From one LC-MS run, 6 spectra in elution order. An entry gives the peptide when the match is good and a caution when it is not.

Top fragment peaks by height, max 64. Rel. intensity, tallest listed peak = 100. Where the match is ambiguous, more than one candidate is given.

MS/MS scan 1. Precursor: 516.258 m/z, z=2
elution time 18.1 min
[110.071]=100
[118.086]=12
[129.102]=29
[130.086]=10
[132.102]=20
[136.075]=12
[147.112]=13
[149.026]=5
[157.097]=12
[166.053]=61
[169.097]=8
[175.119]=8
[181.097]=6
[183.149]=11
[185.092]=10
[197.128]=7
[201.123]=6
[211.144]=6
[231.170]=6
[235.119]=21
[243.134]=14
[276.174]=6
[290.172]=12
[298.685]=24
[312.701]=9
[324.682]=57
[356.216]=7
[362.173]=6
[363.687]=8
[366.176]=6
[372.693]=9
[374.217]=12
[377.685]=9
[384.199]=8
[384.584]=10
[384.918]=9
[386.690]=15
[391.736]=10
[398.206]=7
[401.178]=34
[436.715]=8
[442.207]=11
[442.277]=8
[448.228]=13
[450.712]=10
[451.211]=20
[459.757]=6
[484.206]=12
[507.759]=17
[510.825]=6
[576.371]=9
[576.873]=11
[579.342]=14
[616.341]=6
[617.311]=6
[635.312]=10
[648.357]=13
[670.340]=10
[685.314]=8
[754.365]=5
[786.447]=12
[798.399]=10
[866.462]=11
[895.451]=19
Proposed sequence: none found
Neutral mass: 1030.501 Da
A peptide near this m/z would explain some peaks: HPLEGTHEL/2 at m/z 516.76, with y1 132.102, b2 235.119, y3 398.206, b6 635.312, y6 685.314, y7 798.399, y8 895.451

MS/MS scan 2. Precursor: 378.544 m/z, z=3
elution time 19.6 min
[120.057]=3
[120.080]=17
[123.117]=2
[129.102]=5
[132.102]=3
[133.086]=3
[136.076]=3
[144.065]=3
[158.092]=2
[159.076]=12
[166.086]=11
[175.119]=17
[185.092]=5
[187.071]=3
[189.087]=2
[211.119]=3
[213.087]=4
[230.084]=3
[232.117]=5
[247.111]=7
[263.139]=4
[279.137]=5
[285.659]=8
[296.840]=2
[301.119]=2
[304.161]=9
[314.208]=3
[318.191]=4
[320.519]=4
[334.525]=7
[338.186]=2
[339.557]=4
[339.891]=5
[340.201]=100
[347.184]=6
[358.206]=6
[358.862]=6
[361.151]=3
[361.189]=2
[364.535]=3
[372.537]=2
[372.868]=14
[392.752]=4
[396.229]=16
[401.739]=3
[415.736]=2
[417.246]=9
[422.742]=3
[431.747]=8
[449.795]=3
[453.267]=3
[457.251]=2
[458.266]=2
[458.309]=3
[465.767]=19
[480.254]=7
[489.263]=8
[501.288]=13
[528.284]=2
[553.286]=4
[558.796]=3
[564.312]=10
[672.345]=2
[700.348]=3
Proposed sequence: DARARFLER, confident, 98%
Elemental formula: C48H80N18O14
Neutral mass: 1132.610 Da
Residues whose order the peaks leave open: A4-R5
What each peak is:
[120.057]=3 <none>
[120.080]=17 <imm(F)>
[123.117]=2 <none>
[129.102]=5 <none>
[132.102]=3 <none>
[133.086]=3 <none>
[136.076]=3 <none>
[144.065]=3 <none>
[158.092]=2 <y1-NH3>
[159.076]=12 <a2>
[166.086]=11 <none>
[175.119]=17 <y1>
[185.092]=5 <none>
[187.071]=3 <b2>
[189.087]=2 <none>
[211.119]=3 <none>
[213.087]=4 <none>
[230.084]=3 <none>
[232.117]=5 <none>
[247.111]=7 <none>
[263.139]=4 <none>
[279.137]=5 <none>
[285.659]=8 <b5^2+>
[296.840]=2 <none>
[301.119]=2 <none>
[304.161]=9 <y2>
[314.208]=3 <none>
[318.191]=4 <none>
[320.519]=4 <none>
[334.525]=7 <none>
[338.186]=2 <none>
[339.557]=4 <none>
[339.891]=5 <none>
[340.201]=100 <y8^3+>
[347.184]=6 <none>
[358.206]=6 <none>
[358.862]=6 <none>
[361.151]=3 <none>
[361.189]=2 <none>
[364.535]=3 <none>
[372.537]=2 <prec-H2O^3+>
[372.868]=14 <prec-NH3^3+>
[392.752]=4 <none>
[396.229]=16 <y6^2+>
[401.739]=3 <none>
[415.736]=2 <b7^2+>
[417.246]=9 <y3>
[422.742]=3 <none>
[431.747]=8 <none>
[449.795]=3 <none>
[453.267]=3 <none>
[457.251]=2 <none>
[458.266]=2 <none>
[458.309]=3 <none>
[465.767]=19 <y7-NH3^2+>
[480.254]=7 <b8^2+>
[489.263]=8 <none>
[501.288]=13 <y8-NH3^2+>
[528.284]=2 <none>
[553.286]=4 <b5-NH3>
[558.796]=3 <none>
[564.312]=10 <y4>
[672.345]=2 <none>
[700.348]=3 <b6-NH3>

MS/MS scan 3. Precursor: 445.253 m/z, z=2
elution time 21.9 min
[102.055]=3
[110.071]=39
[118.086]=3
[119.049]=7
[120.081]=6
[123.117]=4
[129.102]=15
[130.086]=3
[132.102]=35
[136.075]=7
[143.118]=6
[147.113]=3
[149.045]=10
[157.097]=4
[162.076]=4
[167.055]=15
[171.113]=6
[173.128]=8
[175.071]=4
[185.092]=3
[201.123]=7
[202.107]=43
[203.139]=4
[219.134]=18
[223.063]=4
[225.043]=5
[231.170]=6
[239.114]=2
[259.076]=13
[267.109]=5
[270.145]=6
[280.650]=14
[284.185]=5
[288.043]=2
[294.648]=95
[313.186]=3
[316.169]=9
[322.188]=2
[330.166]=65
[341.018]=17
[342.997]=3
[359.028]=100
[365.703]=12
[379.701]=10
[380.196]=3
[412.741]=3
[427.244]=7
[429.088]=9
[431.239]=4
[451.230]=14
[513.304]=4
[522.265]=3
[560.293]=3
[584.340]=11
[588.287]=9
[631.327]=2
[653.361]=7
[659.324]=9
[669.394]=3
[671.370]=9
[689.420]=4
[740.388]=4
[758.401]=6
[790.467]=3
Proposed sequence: SPKTVASSL, probable, 95%
Elemental formula: C38H68N10O14
Neutral mass: 888.491 Da
Residues whose order the peaks leave open: S1-P2, T4-V5
What each peak is:
[102.055]=3 <none>
[110.071]=39 <none>
[118.086]=3 <none>
[119.049]=7 <none>
[120.081]=6 <none>
[123.117]=4 <none>
[129.102]=15 <none>
[130.086]=3 <none>
[132.102]=35 <y1>
[136.075]=7 <none>
[143.118]=6 <none>
[147.113]=3 <none>
[149.045]=10 <none>
[157.097]=4 <a2>
[162.076]=4 <none>
[167.055]=15 <none>
[171.113]=6 <none>
[173.128]=8 <none>
[175.071]=4 <none>
[185.092]=3 <b2>
[201.123]=7 <y2-H2O>
[202.107]=43 <none>
[203.139]=4 <none>
[219.134]=18 <y2>
[223.063]=4 <none>
[225.043]=5 <none>
[231.170]=6 <none>
[239.114]=2 <none>
[259.076]=13 <none>
[267.109]=5 <none>
[270.145]=6 <none>
[280.650]=14 <none>
[284.185]=5 <none>
[288.043]=2 <none>
[294.648]=95 <none>
[313.186]=3 <b3>
[316.169]=9 <none>
[322.188]=2 <none>
[330.166]=65 <none>
[341.018]=17 <none>
[342.997]=3 <none>
[359.028]=100 <none>
[365.703]=12 <none>
[379.701]=10 <b8^2+>
[380.196]=3 <none>
[412.741]=3 <none>
[427.244]=7 <none>
[429.088]=9 <none>
[431.239]=4 <none>
[451.230]=14 <none>
[513.304]=4 <b5>
[522.265]=3 <none>
[560.293]=3 <none>
[584.340]=11 <b6>
[588.287]=9 <none>
[631.327]=2 <none>
[653.361]=7 <b7-H2O>
[659.324]=9 <none>
[669.394]=3 <none>
[671.370]=9 <b7>
[689.420]=4 <none>
[740.388]=4 <b8-H2O>
[758.401]=6 <b8>
[790.467]=3 <none>

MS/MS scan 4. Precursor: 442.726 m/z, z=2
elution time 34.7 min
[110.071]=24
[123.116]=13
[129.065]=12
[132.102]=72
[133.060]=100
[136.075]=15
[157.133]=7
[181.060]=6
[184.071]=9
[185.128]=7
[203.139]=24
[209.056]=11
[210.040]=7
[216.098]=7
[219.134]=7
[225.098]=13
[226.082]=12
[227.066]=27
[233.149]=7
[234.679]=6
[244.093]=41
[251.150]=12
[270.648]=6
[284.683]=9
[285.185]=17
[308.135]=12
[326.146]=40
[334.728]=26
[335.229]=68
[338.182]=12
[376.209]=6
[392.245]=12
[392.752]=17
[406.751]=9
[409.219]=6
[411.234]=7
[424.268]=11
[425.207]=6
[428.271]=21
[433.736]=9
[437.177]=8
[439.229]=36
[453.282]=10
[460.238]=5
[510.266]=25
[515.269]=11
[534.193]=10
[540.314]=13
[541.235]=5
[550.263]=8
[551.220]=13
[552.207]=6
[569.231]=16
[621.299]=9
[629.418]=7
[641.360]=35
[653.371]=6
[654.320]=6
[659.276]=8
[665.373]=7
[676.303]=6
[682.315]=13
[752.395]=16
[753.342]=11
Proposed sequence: DQTSHLAL, confident, 98%
Elemental formula: C37H61N11O14
Neutral mass: 883.437 Da
Residues whose order the peaks leave open: D1-Q2
What each peak is:
[110.071]=24 <imm(H)>
[123.116]=13 <none>
[129.065]=12 <none>
[132.102]=72 <y1>
[133.060]=100 <none>
[136.075]=15 <none>
[157.133]=7 <none>
[181.060]=6 <none>
[184.071]=9 <none>
[185.128]=7 <y2-H2O>
[203.139]=24 <y2>
[209.056]=11 <none>
[210.040]=7 <none>
[216.098]=7 <a2>
[219.134]=7 <none>
[225.098]=13 <none>
[226.082]=12 <b2-H2O>
[227.066]=27 <b2-NH3>
[233.149]=7 <none>
[234.679]=6 <none>
[244.093]=41 <b2>
[251.150]=12 <none>
[270.648]=6 <none>
[284.683]=9 <none>
[285.185]=17 <none>
[308.135]=12 <internal-TSH-H2O>
[326.146]=40 <internal-TSH>
[334.728]=26 <none>
[335.229]=68 <none>
[338.182]=12 <internal-SHL>
[376.209]=6 <y7-H2O^2+>
[392.245]=12 <none>
[392.752]=17 <none>
[406.751]=9 <none>
[409.219]=6 <internal-SHLA>
[411.234]=7 <none>
[424.268]=11 <none>
[425.207]=6 <none>
[428.271]=21 <none>
[433.736]=9 <none>
[437.177]=8 <none>
[439.229]=36 <internal-TSHL>
[453.282]=10 <y4>
[460.238]=5 <none>
[510.266]=25 <none>
[515.269]=11 <none>
[534.193]=10 <none>
[540.314]=13 <y5>
[541.235]=5 <a5>
[550.263]=8 <none>
[551.220]=13 <b5-H2O>
[552.207]=6 <b5-NH3>
[569.231]=16 <b5>
[621.299]=9 <none>
[629.418]=7 <none>
[641.360]=35 <y6>
[653.371]=6 <none>
[654.320]=6 <a6>
[659.276]=8 <none>
[665.373]=7 <none>
[676.303]=6 <none>
[682.315]=13 <b6>
[752.395]=16 <y7-NH3>
[753.342]=11 <none>

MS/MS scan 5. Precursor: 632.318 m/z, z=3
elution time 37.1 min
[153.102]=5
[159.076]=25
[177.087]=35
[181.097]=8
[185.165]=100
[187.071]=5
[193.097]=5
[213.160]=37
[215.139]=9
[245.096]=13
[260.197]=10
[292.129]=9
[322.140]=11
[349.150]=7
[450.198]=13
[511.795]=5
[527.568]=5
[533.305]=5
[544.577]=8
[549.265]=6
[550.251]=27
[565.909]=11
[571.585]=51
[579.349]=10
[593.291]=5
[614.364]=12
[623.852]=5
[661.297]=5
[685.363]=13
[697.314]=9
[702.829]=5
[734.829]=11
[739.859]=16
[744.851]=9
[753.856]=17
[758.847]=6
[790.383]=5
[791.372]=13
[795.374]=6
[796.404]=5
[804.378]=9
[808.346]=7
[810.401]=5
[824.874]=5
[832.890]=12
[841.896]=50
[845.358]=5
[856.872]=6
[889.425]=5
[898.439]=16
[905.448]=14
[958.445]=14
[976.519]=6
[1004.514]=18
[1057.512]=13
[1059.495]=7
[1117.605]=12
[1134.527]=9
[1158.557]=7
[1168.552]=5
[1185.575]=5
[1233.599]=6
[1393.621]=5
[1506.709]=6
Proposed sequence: VLTGYQVDKNKDDELTG, probable, 90%
Elemental formula: C81H131N21O31
Neutral mass: 1893.932 Da
Residues whose order the peaks leave open: G4-Q6, D8-L15, T16-G17
What each peak is:
[153.102]=5 <none>
[159.076]=25 <y2-H2O>
[177.087]=35 <y2>
[181.097]=8 <none>
[185.165]=100 <a2>
[187.071]=5 <none>
[193.097]=5 <none>
[213.160]=37 <b2>
[215.139]=9 <internal-LT>
[245.096]=13 <none>
[260.197]=10 <none>
[292.129]=9 <internal-YQ>
[322.140]=11 <internal-TGY>
[349.150]=7 <internal-GYQ>
[450.198]=13 <internal-TGYQ>
[511.795]=5 <none>
[527.568]=5 <none>
[533.305]=5 <none>
[544.577]=8 <none>
[549.265]=6 <none>
[550.251]=27 <none>
[565.909]=11 <none>
[571.585]=51 <none>
[579.349]=10 <none>
[593.291]=5 <none>
[614.364]=12 <none>
[623.852]=5 <none>
[661.297]=5 <none>
[685.363]=13 <none>
[697.314]=9 <none>
[702.829]=5 <none>
[734.829]=11 <none>
[739.859]=16 <none>
[744.851]=9 <none>
[753.856]=17 <y13-H2O^2+>
[758.847]=6 <none>
[790.383]=5 <none>
[791.372]=13 <y14^2+>
[795.374]=6 <none>
[796.404]=5 <none>
[804.378]=9 <none>
[808.346]=7 <none>
[810.401]=5 <none>
[824.874]=5 <none>
[832.890]=12 <y15-H2O^2+>
[841.896]=50 <y15^2+>
[845.358]=5 <none>
[856.872]=6 <none>
[889.425]=5 <y16-H2O^2+>
[898.439]=16 <y16^2+>
[905.448]=14 <none>
[958.445]=14 <none>
[976.519]=6 <none>
[1004.514]=18 <none>
[1057.512]=13 <none>
[1059.495]=7 <none>
[1117.605]=12 <none>
[1134.527]=9 <y10>
[1158.557]=7 <none>
[1168.552]=5 <none>
[1185.575]=5 <none>
[1233.599]=6 <y11>
[1393.621]=5 <none>
[1506.709]=6 <y13-H2O>

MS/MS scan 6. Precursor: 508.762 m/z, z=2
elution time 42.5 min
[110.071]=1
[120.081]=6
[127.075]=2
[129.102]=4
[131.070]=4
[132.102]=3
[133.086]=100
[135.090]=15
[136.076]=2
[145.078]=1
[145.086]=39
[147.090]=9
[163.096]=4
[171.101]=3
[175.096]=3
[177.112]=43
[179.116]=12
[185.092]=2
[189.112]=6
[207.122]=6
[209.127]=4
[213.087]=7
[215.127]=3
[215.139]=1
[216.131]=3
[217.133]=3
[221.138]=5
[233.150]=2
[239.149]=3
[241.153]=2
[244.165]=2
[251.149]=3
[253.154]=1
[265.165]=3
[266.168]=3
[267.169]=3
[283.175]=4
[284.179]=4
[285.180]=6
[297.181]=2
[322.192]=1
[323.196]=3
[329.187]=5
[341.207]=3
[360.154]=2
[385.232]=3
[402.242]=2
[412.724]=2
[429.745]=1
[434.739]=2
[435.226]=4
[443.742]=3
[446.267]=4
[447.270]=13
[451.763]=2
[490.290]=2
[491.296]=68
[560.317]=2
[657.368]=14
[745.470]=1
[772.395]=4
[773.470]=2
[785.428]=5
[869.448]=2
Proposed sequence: FPDPNGTRL, probable, 90%
Elemental formula: C45H69N13O14
Neutral mass: 1015.509 Da
Residues whose order the peaks leave open: G6-R8
What each peak is:
[110.071]=1 <none>
[120.081]=6 <imm(F)>
[127.075]=2 <none>
[129.102]=4 <none>
[131.070]=4 <none>
[132.102]=3 <y1>
[133.086]=100 <none>
[135.090]=15 <none>
[136.076]=2 <none>
[145.078]=1 <none>
[145.086]=39 <none>
[147.090]=9 <none>
[163.096]=4 <none>
[171.101]=3 <none>
[175.096]=3 <none>
[177.112]=43 <none>
[179.116]=12 <none>
[185.092]=2 <none>
[189.112]=6 <none>
[207.122]=6 <none>
[209.127]=4 <none>
[213.087]=7 <none>
[215.127]=3 <y4-NH3^2+>
[215.139]=1 <none>
[216.131]=3 <none>
[217.133]=3 <a2>
[221.138]=5 <none>
[233.150]=2 <none>
[239.149]=3 <none>
[241.153]=2 <none>
[244.165]=2 <none>
[251.149]=3 <none>
[253.154]=1 <none>
[265.165]=3 <none>
[266.168]=3 <none>
[267.169]=3 <none>
[283.175]=4 <none>
[284.179]=4 <none>
[285.180]=6 <none>
[297.181]=2 <none>
[322.192]=1 <none>
[323.196]=3 <none>
[329.187]=5 <y6^2+>
[341.207]=3 <none>
[360.154]=2 <b3>
[385.232]=3 <none>
[402.242]=2 <none>
[412.724]=2 <none>
[429.745]=1 <none>
[434.739]=2 <none>
[435.226]=4 <y8^2+>
[443.742]=3 <none>
[446.267]=4 <y4>
[447.270]=13 <none>
[451.763]=2 <none>
[490.290]=2 <none>
[491.296]=68 <none>
[560.317]=2 <y5>
[657.368]=14 <y6>
[745.470]=1 <none>
[772.395]=4 <y7>
[773.470]=2 <none>
[785.428]=5 <none>
[869.448]=2 <y8>

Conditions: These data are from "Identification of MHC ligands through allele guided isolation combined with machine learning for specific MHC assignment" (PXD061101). Organism(s): Homo sapiens. The study tests how the acetonitrile concentration used to elute MHC class I ligands from C18 cartridges changes which ligands are recovered, including modified peptides and allele-specific ligands. Immunoprecipitated MHC eluates from one cell line lysate were split and eluted with 5%, 20%, 35%, 50% acetonitrile or a sequential mix. The data also support a new MHC class I ligand prediction algorithm. Experimental condition: strain: LP-1; material: cell line MHC class I immunopeptides; extract: 20% acetonitrile C18 elution. No protease was added before measurement. These are HCD spectra acquired on Q Exactive.